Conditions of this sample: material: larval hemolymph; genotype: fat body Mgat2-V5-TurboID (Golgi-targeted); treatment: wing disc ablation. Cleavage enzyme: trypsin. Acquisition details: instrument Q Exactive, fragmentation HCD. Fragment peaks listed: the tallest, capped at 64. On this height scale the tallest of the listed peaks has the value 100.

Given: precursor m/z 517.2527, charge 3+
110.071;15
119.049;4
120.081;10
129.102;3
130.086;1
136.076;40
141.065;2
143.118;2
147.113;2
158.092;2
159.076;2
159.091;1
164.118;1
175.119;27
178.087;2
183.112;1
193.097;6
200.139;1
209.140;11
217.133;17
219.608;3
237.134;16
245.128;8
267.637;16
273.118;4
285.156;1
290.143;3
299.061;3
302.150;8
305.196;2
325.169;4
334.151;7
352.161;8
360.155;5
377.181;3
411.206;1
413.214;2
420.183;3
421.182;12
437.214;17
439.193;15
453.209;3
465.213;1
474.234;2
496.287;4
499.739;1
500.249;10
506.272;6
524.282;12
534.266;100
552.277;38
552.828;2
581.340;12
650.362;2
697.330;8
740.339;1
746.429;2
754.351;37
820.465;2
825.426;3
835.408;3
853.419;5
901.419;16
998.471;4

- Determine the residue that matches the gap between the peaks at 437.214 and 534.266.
  Spacing 97.052 -> proline (P), residue mass 97.053.

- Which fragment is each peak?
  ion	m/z
immonium H	110.071
immonium F	120.081
immonium Y	136.076
y1-NH3	158.092
y1	175.119
a2	209.140
int PF-CO	217.133
b2	237.134
int PF	245.128
y4^2	267.637
y2-NH3	273.118
y2	290.143
int PFG	302.150
b6^2	325.169
b3-H2O	334.151
b3	352.161
int PFD	360.155
y3-NH3	420.183
b4-H2O	421.182
y3	437.214
b4	439.193
int PFGY	465.213
y8^2	499.739
a5	524.282
y4	534.266
b5	552.277
y5	697.330
y6	754.351
a8	825.426
b8-H2O	835.408
b8	853.419
y7	901.419
y8	998.471

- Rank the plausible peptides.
  HVDSLPFGYPFDR (confidence 0.99)

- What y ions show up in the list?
  y1, y2, y3, y4, y5, y6, y7 and y8.

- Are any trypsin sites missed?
  None.

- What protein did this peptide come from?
  Larval serum protein 1 alpha chain (Lsp1alpha, P11995), residues 749 to 761.

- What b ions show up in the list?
  b2, b3, b4, b5, b6 and b8.